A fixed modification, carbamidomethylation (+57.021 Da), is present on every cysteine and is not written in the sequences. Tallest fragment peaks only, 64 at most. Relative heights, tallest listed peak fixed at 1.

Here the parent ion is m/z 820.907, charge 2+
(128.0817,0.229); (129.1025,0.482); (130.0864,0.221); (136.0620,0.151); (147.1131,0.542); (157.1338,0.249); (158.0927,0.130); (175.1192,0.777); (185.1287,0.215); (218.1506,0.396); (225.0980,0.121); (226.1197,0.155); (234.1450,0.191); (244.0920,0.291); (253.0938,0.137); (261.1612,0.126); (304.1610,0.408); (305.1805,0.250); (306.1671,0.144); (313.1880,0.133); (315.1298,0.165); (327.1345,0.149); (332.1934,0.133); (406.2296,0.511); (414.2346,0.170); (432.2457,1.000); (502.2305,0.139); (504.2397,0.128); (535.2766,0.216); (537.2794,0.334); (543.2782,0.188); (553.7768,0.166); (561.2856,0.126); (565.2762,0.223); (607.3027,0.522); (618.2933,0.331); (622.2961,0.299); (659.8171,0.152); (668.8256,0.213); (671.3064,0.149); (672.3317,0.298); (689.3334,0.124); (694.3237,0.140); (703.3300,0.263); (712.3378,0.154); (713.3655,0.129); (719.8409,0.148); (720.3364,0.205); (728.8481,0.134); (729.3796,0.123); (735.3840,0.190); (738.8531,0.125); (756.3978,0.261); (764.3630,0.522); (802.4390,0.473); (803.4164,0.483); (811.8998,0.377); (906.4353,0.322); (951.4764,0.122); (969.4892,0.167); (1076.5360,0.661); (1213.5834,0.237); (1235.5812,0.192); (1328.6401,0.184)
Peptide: IAQDHGISFHETSAK (very high)
Mods: none | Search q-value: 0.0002 | From protein: Ras-related protein Rab-10 (rab-10, Q94148) | Residues: 140-154 | Organism: Caenorhabditis elegans | Observed mass: 1639.799 Da
Marked peaks:
(128.0817,0.229) <?>; (129.1025,0.482) <y1-H2O>; (130.0864,0.221) <y1-NH3>; (136.0620,0.151) <?>; (147.1131,0.542) <y1>; (157.1338,0.249) <a2>; (158.0927,0.130) <?>; (175.1192,0.777) <?>; (185.1287,0.215) <b2>; (218.1506,0.396) <y2>; (225.0980,0.121) <int DH-CO>; (226.1197,0.155) <?>; (234.1450,0.191) <?>; (244.0920,0.291) <int QD>; (253.0938,0.137) <int DH>; (261.1612,0.126) <?>; (304.1610,0.408) <?>; (305.1805,0.250) <y3>; (306.1671,0.144) <?>; (313.1880,0.133) <b3>; (315.1298,0.165) <int AQD>; (327.1345,0.149) <?>; (332.1934,0.133) <?>; (406.2296,0.511) <y4>; (414.2346,0.170) <?>; (432.2457,1.000) <?>; (502.2305,0.139) <?>; (504.2397,0.128) <?>; (535.2766,0.216) <y5>; (537.2794,0.334) <a5>; (543.2782,0.188) <?>; (553.7768,0.166) <b10^2>; (561.2856,0.126) <?>; (565.2762,0.223) <b5>; (607.3027,0.522) <y11^2>; (618.2933,0.331) <b11^2>; (622.2961,0.299) <b6>; (659.8171,0.152) <b12-H2O^2>; (668.8256,0.213) <b12^2>; (671.3064,0.149) <?>; (672.3317,0.298) <y6>; (689.3334,0.124) <?>; (694.3237,0.140) <?>; (703.3300,0.263) <b13-H2O^2>; (712.3378,0.154) <b13^2>; (713.3655,0.129) <?>; (719.8409,0.148) <y13-H2O^2>; (720.3364,0.205) <y13-NH3^2>; (728.8481,0.134) <y13^2>; (729.3796,0.123) <?>; (735.3840,0.190) <b7>; (738.8531,0.125) <b14-H2O^2>; (756.3978,0.261) <?>; (764.3630,0.522) <y14^2>; (802.4390,0.473) <?>; (803.4164,0.483) <?>; (811.8998,0.377) <p-H2O^2>; (906.4353,0.322) <y8>; (951.4764,0.122) <b9-H2O>; (969.4892,0.167) <b9>; (1076.5360,0.661) <y10>; (1213.5834,0.237) <y11>; (1235.5812,0.192) <b11>; (1328.6401,0.184) <y12>

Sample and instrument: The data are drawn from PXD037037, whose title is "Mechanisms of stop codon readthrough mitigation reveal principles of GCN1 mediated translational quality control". Species listed for the study: Caenorhabditis elegans and Homo sapiens. Peptides were produced with trypsin as the protease. Spectra from Q Exactive HF, fragmentation method HCD.